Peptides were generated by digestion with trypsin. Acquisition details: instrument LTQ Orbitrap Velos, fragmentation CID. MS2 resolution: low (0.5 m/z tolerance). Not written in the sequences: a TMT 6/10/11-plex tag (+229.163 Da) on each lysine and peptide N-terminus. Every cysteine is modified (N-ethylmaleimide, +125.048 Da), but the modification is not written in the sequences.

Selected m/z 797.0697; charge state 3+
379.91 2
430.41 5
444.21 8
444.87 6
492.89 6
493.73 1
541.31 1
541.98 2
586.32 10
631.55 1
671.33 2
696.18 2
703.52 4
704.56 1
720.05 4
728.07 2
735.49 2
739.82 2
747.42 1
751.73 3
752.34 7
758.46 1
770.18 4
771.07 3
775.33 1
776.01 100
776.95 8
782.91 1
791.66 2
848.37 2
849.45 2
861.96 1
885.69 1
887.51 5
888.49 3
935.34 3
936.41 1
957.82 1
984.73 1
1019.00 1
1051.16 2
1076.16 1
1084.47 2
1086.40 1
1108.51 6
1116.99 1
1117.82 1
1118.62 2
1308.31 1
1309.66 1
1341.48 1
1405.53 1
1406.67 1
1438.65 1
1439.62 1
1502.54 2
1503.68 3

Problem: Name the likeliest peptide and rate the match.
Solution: GKNEPPPM(ox)ESPFQGEDR
Certainty: 0.99

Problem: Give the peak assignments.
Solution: 935.34 y8+ | 703.52 y12++ | 1502.54 y13+ | 751.73 y13++ | 887.51 b4+ | 444.21 b4++ | 492.89 b5++ | 728.07 b9++ | 1108.51 b16++ | 586.32 y5-H2O+ | 888.49 b4+ isotope | 936.41 y8+ isotope